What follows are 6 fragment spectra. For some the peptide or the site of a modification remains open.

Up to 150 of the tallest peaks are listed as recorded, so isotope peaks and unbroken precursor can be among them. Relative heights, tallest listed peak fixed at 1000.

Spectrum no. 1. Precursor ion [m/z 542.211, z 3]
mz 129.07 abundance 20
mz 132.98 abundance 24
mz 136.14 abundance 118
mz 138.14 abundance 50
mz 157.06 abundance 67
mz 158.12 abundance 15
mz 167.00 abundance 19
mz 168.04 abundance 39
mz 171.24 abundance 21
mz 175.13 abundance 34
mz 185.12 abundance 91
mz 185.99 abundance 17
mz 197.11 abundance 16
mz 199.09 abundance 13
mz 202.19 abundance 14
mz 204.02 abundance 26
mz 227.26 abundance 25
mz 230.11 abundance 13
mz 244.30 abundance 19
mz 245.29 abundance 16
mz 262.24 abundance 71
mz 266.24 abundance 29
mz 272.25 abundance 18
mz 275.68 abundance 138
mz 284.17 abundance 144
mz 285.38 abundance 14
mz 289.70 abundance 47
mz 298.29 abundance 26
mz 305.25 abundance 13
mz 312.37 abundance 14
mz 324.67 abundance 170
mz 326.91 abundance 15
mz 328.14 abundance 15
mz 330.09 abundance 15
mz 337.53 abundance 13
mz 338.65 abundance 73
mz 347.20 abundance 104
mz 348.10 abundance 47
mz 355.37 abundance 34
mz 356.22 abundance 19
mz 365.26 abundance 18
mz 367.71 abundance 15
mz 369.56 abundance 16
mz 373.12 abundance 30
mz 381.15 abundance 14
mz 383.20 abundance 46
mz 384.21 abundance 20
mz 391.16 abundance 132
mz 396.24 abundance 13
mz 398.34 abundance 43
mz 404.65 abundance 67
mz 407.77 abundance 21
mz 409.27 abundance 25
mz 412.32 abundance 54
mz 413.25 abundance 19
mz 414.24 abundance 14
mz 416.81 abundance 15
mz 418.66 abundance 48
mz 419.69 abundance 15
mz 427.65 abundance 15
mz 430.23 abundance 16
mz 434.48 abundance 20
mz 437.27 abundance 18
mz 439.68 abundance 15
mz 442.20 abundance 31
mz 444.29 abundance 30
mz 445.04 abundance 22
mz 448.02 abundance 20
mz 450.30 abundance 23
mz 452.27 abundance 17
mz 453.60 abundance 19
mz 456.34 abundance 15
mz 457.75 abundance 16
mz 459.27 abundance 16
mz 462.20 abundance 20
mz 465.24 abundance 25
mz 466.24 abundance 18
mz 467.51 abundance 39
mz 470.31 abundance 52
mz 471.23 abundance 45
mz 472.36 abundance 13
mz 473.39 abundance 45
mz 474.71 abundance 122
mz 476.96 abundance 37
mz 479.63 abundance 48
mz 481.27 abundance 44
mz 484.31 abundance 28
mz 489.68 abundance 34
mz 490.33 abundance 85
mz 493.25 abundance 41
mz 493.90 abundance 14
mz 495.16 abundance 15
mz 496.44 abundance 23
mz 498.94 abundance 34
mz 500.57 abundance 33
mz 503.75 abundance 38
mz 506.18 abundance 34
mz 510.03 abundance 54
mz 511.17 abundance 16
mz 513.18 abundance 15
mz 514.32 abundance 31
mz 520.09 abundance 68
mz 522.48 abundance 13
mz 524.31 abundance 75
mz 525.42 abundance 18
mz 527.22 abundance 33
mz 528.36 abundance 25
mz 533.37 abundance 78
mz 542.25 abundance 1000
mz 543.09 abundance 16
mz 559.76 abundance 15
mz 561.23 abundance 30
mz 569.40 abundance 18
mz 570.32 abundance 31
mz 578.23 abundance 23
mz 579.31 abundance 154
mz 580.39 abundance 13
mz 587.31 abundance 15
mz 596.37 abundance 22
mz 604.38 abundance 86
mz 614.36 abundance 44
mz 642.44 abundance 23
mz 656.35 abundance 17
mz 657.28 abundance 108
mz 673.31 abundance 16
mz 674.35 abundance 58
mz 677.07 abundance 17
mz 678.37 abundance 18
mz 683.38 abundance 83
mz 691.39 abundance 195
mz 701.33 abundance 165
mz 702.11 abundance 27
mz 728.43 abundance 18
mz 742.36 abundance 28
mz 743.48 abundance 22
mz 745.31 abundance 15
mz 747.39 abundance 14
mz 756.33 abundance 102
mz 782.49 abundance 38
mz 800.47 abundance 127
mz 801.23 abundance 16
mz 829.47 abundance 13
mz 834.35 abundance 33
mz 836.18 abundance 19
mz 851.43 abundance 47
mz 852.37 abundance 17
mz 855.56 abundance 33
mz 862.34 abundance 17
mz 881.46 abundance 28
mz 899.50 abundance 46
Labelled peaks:
- 175.13: y1
- 262.24: y2
- 383.20: a3
- 391.16: y3
- 412.32: b4-H3PO4
- 413.25: b4-H3PO4 M+1
- 474.71: y8++
- 490.33: y4
- 493.25: b4-NH3
- 579.31: b5-H3PO4
- 580.39: b5-H3PO4 M+1
- 587.31: y5-NH3
- 604.38: y5
- 691.39: y6 or y11++
- 851.43: y7
- 852.37: y7 M+1
Peptide call: SRS(ph)VS(ph)PC(cam)SNVESR [0.80]; else S(ph)RSVS(ph)PC(cam)SNVESR [0.20]
The fragments leave the site open.
Organism: Homo sapiens

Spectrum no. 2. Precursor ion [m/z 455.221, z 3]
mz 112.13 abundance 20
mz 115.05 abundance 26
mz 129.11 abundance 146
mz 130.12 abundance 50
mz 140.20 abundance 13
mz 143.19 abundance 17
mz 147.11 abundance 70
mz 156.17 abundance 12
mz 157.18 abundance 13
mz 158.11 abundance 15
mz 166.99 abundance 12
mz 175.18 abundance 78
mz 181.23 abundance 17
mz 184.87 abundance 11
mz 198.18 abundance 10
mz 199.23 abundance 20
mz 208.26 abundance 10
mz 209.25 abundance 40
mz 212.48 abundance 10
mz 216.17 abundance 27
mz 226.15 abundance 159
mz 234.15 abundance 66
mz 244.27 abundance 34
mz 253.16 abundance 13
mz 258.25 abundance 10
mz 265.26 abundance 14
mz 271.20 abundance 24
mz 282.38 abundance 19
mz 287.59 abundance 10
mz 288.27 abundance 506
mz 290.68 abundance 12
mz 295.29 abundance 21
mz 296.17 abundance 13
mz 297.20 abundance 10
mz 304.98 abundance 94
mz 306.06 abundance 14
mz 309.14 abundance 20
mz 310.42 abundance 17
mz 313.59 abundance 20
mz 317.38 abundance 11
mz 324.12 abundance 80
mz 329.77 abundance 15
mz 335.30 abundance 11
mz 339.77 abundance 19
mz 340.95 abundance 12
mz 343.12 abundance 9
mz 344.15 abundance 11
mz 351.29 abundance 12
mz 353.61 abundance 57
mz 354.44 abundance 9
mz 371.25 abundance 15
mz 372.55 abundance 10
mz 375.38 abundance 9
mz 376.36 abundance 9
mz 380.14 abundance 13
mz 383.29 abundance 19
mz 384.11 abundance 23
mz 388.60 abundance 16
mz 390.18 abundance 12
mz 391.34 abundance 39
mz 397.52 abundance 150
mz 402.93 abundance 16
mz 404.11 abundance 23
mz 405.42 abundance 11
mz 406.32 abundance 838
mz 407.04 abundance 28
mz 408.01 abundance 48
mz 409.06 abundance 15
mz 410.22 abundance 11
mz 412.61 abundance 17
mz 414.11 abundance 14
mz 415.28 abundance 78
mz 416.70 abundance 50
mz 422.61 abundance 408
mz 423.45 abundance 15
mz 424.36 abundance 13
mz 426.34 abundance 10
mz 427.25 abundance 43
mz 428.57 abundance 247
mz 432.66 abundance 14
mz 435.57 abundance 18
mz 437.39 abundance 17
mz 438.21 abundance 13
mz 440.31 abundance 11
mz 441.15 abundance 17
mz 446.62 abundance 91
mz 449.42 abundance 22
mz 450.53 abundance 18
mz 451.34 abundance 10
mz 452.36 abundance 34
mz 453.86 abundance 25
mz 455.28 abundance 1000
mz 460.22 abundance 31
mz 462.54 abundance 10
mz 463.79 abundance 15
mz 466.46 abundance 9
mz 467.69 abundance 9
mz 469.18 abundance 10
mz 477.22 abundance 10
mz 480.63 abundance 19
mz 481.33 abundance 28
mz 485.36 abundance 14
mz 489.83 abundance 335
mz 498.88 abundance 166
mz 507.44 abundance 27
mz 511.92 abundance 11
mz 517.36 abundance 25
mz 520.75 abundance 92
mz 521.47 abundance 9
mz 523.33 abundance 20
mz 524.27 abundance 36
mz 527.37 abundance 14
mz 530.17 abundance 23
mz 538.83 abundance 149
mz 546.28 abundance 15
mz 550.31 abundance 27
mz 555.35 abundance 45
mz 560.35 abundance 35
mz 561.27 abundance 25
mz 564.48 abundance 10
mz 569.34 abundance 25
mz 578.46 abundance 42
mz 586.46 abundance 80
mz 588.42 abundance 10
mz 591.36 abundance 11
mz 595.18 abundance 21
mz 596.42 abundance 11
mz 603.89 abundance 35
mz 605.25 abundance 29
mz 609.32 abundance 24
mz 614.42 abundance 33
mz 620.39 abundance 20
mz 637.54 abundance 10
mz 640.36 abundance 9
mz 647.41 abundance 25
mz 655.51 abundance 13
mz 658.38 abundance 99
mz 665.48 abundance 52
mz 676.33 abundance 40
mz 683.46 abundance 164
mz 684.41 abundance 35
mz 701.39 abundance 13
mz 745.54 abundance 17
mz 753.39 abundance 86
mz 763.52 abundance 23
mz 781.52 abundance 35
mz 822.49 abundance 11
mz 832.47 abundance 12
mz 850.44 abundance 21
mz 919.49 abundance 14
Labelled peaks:
- 129.11: a1
- 175.18: y1
- 226.15: b2-H3PO4
- 288.27: y2
- 304.98: b5-H3PO4++
- 324.12: b2
- 397.52: b10+++ or y10-H2O+++
- 422.61: prec-H3PO4+++
- 452.36: b4-H3PO4
- 460.22: y4
- 489.83: b9-H3PO4++
- 520.75: y9++
- 538.83: b9++
- 550.31: b4
- 586.46: b10-H2O++
- 658.38: y6
Peptide call: RS(ph)PERPTGDLR [0.90]
Molecular formula: C52H91N20O21P; Explained intensity: 32%; Cleavages seen: 6 of 10; Order not shown by the fragments: R1-S2, P3-E4, P6-T7, G8-D9

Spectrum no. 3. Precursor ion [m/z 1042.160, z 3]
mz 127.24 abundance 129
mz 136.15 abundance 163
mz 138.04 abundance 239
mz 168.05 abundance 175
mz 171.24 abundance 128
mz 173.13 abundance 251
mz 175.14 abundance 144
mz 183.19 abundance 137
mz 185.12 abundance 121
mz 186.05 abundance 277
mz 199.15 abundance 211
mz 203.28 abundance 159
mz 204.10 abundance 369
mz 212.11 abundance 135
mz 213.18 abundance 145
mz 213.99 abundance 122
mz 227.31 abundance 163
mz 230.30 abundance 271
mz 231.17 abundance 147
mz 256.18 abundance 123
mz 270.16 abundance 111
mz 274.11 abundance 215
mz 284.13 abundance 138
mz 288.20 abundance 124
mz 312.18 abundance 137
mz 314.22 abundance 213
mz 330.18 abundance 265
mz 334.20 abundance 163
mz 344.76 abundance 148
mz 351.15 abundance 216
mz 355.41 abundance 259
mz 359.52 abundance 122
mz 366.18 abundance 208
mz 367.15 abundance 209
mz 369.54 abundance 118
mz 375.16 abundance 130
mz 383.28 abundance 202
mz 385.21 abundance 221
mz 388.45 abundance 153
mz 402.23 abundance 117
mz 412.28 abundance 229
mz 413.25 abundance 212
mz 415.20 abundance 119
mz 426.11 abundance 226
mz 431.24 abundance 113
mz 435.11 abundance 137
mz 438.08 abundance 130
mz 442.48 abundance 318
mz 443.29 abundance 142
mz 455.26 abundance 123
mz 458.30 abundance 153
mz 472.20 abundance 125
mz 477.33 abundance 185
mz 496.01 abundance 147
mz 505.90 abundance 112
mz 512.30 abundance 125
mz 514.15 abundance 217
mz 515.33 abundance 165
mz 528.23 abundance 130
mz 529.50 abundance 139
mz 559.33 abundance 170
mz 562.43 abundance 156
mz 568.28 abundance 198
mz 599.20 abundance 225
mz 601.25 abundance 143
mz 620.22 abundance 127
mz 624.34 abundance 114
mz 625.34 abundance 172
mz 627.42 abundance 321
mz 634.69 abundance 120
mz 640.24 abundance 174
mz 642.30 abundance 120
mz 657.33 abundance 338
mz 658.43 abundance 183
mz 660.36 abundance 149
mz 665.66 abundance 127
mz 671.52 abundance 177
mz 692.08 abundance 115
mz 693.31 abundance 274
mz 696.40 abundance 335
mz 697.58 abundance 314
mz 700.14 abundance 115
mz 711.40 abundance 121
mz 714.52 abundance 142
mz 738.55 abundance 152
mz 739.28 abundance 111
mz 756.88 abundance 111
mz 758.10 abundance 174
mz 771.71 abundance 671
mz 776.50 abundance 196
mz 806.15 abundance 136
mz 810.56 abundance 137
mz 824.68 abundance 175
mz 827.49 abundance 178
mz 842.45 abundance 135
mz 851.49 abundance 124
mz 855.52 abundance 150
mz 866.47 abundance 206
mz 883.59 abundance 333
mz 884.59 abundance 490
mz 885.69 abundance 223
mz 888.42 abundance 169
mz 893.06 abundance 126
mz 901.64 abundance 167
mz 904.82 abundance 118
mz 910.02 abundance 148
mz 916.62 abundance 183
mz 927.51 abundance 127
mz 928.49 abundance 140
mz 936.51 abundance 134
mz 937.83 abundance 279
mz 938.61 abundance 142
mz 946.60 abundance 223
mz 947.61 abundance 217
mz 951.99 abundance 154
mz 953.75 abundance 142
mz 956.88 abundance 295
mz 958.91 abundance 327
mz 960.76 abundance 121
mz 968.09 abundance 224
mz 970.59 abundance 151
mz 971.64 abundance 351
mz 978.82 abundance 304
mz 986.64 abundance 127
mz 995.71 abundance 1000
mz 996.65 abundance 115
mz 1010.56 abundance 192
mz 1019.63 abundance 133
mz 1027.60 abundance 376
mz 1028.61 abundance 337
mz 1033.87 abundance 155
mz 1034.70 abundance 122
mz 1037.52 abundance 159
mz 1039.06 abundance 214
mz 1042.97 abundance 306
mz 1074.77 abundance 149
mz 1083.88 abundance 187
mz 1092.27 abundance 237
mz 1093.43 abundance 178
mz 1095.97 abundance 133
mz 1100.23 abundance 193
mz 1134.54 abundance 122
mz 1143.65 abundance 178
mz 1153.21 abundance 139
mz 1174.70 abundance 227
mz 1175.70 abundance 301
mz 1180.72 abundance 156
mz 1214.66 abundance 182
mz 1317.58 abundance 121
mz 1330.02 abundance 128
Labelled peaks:
- 175.14: y1
- 185.12: b2
- 288.20: y2
- 314.22: b3
- 442.48: y9++
- 529.50: y5
- 627.42: b6
- 657.33: y7
- 658.43: y7 M+1
- 696.40: b7-H2O
- 714.52: b7
- 827.49: b8
- 883.59: y9
- 970.59: y10
- 1027.60: y11
- 1174.70: y12
Peptide call: ALEEALSIQT(ph)PPSS(ph)PPTAFGSPEGAGALLR [0.50]; else ALEEALSIQTPPS(ph)S(ph)PPTAFGSPEGAGALLR [0.10]; else ALEEALSIQT(ph)PPS(ph)SPPTAFGSPEGAGALLR [0.10]; else ALEEALSIQT(ph)PPSSPPT(ph)AFGSPEGAGALLR [0.05]
The fragments leave the site open.

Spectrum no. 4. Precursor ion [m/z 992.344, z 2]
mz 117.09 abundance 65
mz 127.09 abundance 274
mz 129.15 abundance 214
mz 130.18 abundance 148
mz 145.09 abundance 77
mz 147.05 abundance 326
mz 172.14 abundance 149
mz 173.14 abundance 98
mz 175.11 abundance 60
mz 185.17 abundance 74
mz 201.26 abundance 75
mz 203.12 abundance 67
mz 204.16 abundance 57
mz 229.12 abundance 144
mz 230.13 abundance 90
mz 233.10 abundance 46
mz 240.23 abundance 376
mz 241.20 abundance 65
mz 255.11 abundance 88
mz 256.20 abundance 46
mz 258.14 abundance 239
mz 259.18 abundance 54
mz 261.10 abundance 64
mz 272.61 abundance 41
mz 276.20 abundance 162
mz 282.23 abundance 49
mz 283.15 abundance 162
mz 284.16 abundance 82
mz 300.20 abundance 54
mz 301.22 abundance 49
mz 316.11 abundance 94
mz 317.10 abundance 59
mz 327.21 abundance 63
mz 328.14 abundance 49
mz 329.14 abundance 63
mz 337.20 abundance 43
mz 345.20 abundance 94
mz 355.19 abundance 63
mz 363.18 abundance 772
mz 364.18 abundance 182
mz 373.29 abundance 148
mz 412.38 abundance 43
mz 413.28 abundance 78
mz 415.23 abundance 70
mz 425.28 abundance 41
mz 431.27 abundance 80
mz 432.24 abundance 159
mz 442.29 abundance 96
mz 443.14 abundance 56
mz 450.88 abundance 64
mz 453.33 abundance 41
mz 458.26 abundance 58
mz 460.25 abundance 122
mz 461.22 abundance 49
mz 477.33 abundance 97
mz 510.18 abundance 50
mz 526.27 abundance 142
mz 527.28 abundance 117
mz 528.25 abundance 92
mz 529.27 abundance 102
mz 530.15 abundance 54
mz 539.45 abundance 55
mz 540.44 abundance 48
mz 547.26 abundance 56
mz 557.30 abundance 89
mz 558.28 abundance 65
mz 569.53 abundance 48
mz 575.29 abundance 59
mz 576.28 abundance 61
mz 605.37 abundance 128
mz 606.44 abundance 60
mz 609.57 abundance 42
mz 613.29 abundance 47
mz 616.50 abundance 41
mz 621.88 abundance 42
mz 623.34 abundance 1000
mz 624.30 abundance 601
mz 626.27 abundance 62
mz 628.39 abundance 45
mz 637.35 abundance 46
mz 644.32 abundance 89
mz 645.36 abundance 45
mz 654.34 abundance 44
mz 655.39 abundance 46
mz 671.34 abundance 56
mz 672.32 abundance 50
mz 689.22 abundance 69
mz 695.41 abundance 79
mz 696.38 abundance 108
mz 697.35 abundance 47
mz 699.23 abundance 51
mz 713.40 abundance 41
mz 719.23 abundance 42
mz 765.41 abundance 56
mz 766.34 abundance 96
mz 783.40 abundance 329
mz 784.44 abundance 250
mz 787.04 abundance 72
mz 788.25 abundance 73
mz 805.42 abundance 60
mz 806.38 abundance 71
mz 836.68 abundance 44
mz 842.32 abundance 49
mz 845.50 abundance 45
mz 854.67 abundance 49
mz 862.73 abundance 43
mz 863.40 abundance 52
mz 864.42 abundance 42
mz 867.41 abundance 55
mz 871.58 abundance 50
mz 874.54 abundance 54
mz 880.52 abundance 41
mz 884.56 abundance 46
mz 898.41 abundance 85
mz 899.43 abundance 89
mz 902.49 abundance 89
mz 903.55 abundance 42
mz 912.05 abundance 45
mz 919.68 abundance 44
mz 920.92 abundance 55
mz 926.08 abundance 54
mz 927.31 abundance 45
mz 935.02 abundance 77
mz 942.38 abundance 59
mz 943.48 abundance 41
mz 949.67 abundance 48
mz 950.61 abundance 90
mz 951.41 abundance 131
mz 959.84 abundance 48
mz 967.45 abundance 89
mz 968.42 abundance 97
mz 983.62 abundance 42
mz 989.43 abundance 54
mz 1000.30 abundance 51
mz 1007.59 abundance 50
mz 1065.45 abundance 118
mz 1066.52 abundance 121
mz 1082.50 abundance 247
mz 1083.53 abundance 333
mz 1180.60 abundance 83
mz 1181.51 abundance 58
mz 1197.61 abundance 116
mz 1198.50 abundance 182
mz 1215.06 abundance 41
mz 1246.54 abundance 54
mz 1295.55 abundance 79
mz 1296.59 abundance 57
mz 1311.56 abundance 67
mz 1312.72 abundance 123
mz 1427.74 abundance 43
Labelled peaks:
- 117.09: a2
- 127.09: b2-H2O
- 129.15: y1-H2O
- 145.09: b2
- 147.05: y1
- 240.23: b3-H2O
- 258.14: b3
- 276.20: y2
- 345.20: a4 or y3-H2O
- 355.19: b4-H2O
- 363.18: y3
- 364.18: y3 M+1
- 373.29: b4
- 432.24: a5
- 442.29: b5-H2O
- 460.25: b5
- 461.22: b5 M+1
- 526.27: y4
- 547.26: a6
- 557.30: b6-H2O
- 575.29: b6
- 605.37: y5-H2O
- 606.44: y5-H2O M+1
- 623.34: y5
- 671.34: b7-H2O
- 689.22: b7
- 696.38: y11-H2O++
- 766.34: y6-NH3
- 783.40: y6
- 898.41: y7
- 967.45: y8-H3PO4
- 1065.45: y8
- 1082.50: y9-H3PO4
- 1197.61: y10-H3PO4
- 1311.56: y11-H3PO4
Peptide call: GSLDSDNDDS(ph)DC(cam)PYSEK [0.99]
Molecular formula: C74H111N20O40PS; Explained intensity: 43%; Cleavages seen: 14 of 16; Organism: Homo sapiens; Order not shown by the fragments: G1-S2

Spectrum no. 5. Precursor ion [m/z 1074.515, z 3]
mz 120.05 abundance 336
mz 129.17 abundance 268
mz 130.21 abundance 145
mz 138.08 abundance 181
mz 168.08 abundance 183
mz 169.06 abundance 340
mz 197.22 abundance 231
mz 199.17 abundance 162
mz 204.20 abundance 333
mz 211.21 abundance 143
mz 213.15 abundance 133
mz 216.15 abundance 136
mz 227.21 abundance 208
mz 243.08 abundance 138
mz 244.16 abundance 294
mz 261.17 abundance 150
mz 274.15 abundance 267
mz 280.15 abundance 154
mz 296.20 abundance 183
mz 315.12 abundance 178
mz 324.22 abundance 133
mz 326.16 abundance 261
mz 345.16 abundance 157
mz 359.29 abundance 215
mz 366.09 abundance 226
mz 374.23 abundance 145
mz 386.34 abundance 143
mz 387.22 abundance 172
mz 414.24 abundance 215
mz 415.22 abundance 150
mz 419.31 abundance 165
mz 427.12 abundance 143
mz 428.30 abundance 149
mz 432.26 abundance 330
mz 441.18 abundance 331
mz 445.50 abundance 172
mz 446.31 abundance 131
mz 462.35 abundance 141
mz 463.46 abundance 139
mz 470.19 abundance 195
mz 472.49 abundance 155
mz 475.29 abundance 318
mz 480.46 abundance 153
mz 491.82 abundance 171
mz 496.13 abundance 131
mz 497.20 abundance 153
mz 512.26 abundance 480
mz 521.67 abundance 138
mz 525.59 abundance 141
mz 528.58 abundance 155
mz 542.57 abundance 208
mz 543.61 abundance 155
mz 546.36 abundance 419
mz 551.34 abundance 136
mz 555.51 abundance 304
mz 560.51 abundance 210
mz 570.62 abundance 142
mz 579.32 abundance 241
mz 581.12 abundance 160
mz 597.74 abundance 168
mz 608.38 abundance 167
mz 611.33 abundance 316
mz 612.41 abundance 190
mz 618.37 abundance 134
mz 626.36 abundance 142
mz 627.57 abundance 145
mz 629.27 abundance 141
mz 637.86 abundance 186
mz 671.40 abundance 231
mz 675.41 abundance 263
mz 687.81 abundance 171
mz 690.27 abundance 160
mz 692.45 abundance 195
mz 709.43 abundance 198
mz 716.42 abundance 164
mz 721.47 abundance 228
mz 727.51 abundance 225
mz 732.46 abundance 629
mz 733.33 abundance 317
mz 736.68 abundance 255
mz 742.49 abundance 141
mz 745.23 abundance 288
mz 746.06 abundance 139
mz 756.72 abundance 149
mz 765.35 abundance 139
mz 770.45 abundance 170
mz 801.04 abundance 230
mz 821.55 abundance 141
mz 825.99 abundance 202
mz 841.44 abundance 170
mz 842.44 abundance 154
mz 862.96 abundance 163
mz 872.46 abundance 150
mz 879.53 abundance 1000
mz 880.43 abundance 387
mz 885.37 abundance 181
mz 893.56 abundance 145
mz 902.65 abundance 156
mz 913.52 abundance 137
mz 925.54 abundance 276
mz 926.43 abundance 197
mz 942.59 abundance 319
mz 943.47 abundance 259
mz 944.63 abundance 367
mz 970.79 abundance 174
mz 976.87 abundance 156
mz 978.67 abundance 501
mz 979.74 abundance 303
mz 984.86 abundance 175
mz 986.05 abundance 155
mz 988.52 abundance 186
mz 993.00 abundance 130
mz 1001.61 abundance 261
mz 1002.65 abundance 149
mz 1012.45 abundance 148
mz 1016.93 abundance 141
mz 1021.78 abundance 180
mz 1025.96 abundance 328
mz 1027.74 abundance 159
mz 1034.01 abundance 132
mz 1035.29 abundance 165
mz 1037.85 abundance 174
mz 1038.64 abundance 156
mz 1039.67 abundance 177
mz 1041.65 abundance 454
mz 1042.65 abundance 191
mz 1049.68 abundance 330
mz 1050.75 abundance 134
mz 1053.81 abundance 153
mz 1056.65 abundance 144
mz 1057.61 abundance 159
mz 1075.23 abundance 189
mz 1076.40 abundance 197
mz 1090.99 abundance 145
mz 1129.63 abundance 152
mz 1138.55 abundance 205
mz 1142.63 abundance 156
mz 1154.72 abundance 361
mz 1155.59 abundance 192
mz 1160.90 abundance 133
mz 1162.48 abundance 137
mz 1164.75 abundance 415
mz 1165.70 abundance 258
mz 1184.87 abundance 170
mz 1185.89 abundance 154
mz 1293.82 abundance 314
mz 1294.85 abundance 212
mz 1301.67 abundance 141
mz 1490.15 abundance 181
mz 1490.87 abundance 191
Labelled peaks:
- 120.05: F immonium
- 216.15: b2
- 374.23: y3
- 386.34: b4-H2O
- 475.29: y4
- 546.36: y5
- 675.41: y6
- 732.46: y7
- 733.33: y7 M+1
- 879.53: y8
- 880.43: y8 M+1
- 925.54: b9-NH3
- 926.43: b9-NH3 M+1
- 942.59: b9
- 978.67: y9
- 979.74: y9 M+1
- 1041.65: b10
- 1042.65: b10 M+1
- 1049.68: y10
- 1050.75: y10 M+1
- 1056.65: b11-H3PO4
- 1154.72: b11
- 1155.59: b11 M+1
- 1164.75: y11
- 1165.70: y11 M+1
- 1293.82: y12
- 1294.85: y12 M+1
- 1301.67: b12
Peptide call: KSSTGS(ph)ISNVLFSTQDPVEDAVFGEATNLK [0.30]; else KSS(ph)TGSISNVLFSTQDPVEDAVFGEATNLK [0.20]; else KS(ph)STGSISNVLFSTQDPVEDAVFGEATNLK [0.15]; else KSSTGSIS(ph)NVLFSTQDPVEDAVFGEATNLK [0.10]
The fragments leave the site open.

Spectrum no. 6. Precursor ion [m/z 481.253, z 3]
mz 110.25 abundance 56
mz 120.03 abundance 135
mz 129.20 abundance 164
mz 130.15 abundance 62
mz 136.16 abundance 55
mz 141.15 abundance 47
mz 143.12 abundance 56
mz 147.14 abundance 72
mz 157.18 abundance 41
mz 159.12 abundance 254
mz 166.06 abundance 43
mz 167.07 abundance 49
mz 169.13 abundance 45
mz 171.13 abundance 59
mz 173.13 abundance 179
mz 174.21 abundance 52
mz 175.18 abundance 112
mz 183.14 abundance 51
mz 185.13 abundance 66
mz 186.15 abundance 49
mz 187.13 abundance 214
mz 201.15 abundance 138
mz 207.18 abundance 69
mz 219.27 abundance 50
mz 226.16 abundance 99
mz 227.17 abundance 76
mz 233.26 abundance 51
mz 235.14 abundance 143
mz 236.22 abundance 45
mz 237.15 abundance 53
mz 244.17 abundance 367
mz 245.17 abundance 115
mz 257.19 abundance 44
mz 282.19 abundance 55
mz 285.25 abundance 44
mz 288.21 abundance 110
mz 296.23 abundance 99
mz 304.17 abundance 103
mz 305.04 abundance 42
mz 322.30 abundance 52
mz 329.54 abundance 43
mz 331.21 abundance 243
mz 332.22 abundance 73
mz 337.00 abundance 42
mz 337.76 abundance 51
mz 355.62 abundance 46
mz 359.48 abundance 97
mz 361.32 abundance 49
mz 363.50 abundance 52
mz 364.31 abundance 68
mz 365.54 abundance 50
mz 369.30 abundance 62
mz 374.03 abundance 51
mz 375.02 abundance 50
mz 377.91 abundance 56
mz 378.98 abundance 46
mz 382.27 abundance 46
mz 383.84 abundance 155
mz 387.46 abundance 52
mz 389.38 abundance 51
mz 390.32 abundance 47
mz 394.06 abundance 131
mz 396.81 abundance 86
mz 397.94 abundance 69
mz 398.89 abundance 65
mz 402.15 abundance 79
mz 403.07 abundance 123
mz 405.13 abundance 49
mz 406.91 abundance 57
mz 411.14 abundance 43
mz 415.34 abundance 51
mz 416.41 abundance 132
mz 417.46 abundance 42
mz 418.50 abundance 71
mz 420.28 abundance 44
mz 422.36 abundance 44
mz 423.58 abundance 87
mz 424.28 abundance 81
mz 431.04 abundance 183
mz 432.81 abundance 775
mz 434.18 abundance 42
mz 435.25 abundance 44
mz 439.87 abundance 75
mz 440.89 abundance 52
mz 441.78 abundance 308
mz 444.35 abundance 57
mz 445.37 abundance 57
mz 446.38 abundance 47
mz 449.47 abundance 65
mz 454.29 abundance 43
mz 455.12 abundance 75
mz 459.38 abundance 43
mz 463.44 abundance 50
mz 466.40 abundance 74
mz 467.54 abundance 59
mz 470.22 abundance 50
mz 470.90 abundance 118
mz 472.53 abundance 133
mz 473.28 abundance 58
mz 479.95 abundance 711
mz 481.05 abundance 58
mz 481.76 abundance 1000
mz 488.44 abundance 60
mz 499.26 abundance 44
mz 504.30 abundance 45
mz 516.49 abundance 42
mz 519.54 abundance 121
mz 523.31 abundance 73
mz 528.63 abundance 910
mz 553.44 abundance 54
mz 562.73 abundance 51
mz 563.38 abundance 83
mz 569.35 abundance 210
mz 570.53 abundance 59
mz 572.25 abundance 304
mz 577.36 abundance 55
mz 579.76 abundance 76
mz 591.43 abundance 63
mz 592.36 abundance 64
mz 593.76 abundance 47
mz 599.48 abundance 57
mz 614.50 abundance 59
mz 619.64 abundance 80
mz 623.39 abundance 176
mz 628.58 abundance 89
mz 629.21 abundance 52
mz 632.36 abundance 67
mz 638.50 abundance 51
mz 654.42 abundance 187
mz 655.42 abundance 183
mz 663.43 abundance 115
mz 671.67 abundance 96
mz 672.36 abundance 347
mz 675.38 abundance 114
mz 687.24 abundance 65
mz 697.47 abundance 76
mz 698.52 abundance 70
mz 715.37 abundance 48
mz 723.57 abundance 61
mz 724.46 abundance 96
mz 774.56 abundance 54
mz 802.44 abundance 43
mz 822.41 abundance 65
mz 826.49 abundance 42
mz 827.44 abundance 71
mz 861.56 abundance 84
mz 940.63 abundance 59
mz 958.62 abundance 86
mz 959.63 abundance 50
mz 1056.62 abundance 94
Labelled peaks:
- 129.20: y1-H2O
- 147.14: y1
- 159.12: a2
- 187.13: b2
- 226.16: y2-H2O
- 244.17: y2
- 331.21: y3
- 431.04: y8-H3PO4++
- 444.35: y4
- 528.63: y9++
- 572.25: y10++
- 599.48: b12-H3PO4++
- 628.58: y11++
- 654.42: y6
- 958.62: y8
- 959.63: y8 M+1
Peptide call: VSLSPHS(ph)PLLSPK [0.70]; else VSLS(ph)PHSPLLSPK [0.25]
The fragments leave the site open.
Organism: Homo sapiens

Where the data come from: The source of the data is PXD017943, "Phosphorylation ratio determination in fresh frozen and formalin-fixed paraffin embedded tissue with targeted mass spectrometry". The sample is from Homo sapiens. MS used: Orbitrap Fusion Lumos. MS2 resolution: low (0.5 m/z tolerance).